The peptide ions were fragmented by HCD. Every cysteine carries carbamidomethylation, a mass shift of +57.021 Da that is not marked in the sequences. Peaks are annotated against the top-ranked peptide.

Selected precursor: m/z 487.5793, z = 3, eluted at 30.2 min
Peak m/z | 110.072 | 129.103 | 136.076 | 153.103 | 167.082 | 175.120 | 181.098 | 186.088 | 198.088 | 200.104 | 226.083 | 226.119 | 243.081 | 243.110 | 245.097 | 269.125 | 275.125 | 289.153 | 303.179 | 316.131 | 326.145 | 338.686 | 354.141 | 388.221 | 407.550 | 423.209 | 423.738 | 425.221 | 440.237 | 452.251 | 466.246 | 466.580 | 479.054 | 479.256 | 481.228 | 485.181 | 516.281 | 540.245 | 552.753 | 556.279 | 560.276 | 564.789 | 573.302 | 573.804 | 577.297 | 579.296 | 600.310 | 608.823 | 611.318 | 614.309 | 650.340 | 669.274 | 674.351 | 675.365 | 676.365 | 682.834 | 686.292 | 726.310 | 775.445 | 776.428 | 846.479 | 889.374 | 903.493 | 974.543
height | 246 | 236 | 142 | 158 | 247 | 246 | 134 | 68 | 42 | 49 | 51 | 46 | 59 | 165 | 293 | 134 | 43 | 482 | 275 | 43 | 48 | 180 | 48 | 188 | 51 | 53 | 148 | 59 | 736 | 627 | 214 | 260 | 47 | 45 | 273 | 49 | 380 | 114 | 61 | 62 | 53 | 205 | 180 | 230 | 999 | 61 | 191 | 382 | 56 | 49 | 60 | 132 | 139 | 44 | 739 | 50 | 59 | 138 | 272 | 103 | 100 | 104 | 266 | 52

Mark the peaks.
175.120: y1 +R, 303.179: y2 +Q, 440.237: y3 +H, 577.297: y4 +H, 289.153: y4^2, 676.365: y5 +V, 338.686: y5^2, 388.221: y6^2 +V, 846.479: y7 +A, 423.738: y7^2, 903.493: y8 +G, 452.251: y8^2, 516.281: y10^2 +GA, 573.302: y11^2 +N, 608.823: y12^2 +A, 245.097: b2 +PM(ox), 316.131: b3 +A, 686.292: b8, 423.209: y3-NH3, 560.276: y4-NH3, 479.256: y9-NH3^2, 564.789: y11-NH3^2, 600.310: y12-NH3^2, 181.098: b2-CH4SO, 669.274: b8-NH3, 466.246: precursor-CH4SO^3, 186.088: int AN, 200.104: int AGA, 243.110: int ANG, 275.125: int HH, 110.072: imm H, 466.580: precursor-CH4SO^3+i, 573.804: y11^2+i

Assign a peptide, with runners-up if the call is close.
PM(ox)ANGAGAVVHHQR
Reliability: 99%

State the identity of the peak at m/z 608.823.
m/z 608.823 is assigned as y12^2, that is, the last 12 residues (ANGAGAVVHHQR), charge 2+.